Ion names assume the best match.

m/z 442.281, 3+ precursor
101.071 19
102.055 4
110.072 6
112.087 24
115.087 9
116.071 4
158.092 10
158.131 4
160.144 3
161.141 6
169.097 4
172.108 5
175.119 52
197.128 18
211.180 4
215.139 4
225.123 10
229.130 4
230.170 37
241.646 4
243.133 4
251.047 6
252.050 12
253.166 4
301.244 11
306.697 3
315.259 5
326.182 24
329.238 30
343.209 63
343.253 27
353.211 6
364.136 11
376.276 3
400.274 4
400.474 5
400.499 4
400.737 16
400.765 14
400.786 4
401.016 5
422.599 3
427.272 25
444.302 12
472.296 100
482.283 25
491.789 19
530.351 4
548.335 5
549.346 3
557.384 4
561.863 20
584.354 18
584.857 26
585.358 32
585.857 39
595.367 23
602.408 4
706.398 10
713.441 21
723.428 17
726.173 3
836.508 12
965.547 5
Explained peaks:
y1 175.12
y3 343.21
y3^2+ 172.11
y5^2+ 306.70
y7^2+ 427.27
y8^2+ 491.79
b1 343.25
b2 472.30
b4 713.44
y1-NH3 158.09
y2-NH3 229.13
y3-NH3 326.18
y4-NH3 482.28
y4-NH3^2+ 241.65
y5-NH3 595.37
y6-NH3 723.43
y7-NH3 836.51
y8-NH3 965.55
a1 315.26
a2 444.30
a3 557.38
int PA 169.10
int EL-CO 215.14
int EL-H2O 225.12
int EL 243.13
immonium Q 101.07
immonium E 102.06
immonium R-NH3 112.09
whole tag 230.17
Peptide call: (tmt)-LELQLRPAR (prob. 95%)
Modified residues: a TMT 6/10/11-plex tag on the N-terminus; Elemental formula: C56[13C]4H106N17[15N]O15; Calculated mass: 1323.8190 Da; Explained intensity: 61%; From protein: Polyunsaturated fatty acid lipoxygenase ALOX12 (Alox12, F1LQ70); Neutral mass: 1323.821 Da

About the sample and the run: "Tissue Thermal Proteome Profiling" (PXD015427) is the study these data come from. The sample material stems from Rattus norvegicus. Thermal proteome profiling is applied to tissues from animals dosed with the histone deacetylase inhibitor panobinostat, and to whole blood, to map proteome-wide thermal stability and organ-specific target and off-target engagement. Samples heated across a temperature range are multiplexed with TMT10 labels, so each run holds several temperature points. Digest: trypsin. Instrument = Q Exactive; fragmentation = HCD.